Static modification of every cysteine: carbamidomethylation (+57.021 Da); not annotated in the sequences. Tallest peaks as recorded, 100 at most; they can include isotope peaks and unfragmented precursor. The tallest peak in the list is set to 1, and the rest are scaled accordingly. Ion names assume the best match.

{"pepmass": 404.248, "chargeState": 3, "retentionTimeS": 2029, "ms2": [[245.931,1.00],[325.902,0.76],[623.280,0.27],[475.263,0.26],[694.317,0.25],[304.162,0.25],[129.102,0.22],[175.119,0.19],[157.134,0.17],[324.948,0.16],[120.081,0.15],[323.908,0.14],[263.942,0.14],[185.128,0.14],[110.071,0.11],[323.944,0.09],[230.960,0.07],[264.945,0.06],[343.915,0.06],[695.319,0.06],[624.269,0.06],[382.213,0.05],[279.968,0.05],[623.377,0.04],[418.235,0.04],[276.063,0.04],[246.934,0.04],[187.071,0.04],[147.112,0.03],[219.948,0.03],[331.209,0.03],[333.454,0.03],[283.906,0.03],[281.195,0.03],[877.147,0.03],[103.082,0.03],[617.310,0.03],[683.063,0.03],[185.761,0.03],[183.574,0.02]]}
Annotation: 475.263 y5 | 175.119 y1 | 331.209 y3
Best hit: VKIAGPGLGSGVR (confidence 0.90)
Formula: C53H95N17O15; Explained intensity: 9%; Bonds covered: 3 of 12; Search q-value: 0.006; Species: Homo sapiens; Observed mass: 1209.722 Da

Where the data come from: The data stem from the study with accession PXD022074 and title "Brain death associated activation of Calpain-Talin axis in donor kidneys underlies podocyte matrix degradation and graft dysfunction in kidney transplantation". Source species: Homo sapiens. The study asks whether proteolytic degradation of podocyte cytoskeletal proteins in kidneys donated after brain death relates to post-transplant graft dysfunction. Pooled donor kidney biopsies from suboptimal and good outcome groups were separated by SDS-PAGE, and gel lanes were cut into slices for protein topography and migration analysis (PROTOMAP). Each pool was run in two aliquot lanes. The sample: run type: fraction series; material: kidney cortex biopsy, pooled; fraction: gel slice 04. Proteins were proteolysed with trypsin. The peptides were measured on Q Exactive HF.